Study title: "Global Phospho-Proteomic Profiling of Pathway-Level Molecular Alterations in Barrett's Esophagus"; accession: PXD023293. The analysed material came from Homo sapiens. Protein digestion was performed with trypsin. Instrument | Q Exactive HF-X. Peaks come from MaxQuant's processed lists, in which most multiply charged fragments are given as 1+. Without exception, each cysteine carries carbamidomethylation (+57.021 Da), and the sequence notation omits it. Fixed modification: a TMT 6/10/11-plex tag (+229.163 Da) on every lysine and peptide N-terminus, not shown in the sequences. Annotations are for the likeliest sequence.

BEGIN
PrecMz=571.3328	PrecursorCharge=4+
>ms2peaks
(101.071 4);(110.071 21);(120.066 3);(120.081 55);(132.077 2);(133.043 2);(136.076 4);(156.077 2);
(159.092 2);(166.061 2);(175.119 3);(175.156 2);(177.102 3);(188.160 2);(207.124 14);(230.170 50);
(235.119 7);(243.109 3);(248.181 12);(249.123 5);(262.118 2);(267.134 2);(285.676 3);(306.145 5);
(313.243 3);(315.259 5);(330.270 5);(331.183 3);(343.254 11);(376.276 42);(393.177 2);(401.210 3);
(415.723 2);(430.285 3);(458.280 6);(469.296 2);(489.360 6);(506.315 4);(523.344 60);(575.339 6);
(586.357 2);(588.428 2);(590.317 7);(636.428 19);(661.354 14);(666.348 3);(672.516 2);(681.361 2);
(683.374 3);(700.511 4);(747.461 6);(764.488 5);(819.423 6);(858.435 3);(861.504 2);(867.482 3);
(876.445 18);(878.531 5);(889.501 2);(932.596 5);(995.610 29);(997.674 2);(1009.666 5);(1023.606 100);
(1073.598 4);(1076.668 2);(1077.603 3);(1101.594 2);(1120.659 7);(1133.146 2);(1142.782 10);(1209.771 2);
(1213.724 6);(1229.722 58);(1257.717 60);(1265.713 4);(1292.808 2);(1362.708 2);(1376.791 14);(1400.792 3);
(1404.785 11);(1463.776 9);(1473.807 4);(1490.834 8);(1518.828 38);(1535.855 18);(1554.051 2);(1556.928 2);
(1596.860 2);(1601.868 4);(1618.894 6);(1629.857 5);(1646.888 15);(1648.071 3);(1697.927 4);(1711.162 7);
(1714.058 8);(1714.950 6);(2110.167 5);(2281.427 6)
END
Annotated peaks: y1 at 376.276, y2 at 523.344, y3 at 636.428, y4 at 764.488, y5 at 878.531, b1 at 343.254, b2 at 506.315, b3 at 666.348, b4 at 1023.606, b5 at 1120.659, b6 at 1257.717, b7 at 1404.785, b8 at 1518.828, b9 at 1646.888, y4-NH3 at 747.461, y5-NH3 at 861.504, b9-NH3 at 1629.857, a1 at 315.259, a4 at 995.610, a6 at 1229.722, a7 at 1376.791, a8 at 1490.834, a9 at 1618.894, int PH-CO at 207.124, int PH at 235.119, int NQ at 243.109, int FN at 262.118, int YCK at 681.361, Imm-Q at 101.071, Imm-H at 110.071, Imm-F at 120.081, Imm-C(cam) at 133.043, Imm-Y at 136.076, cleaved tag at 230.170
Candidate sequences:
1) IYCKPHFNQLFK | 0.99
Mass error: +0.3 ppm | Bond coverage: 11 of 11 | From protein: LIM domain and actin-binding protein 1 (LIMA1, Q9UHB6) | Location: 436-447 | Organism: Homo sapiens | Neutral mass: 2281.302 Da | Residues the ladder does not order: none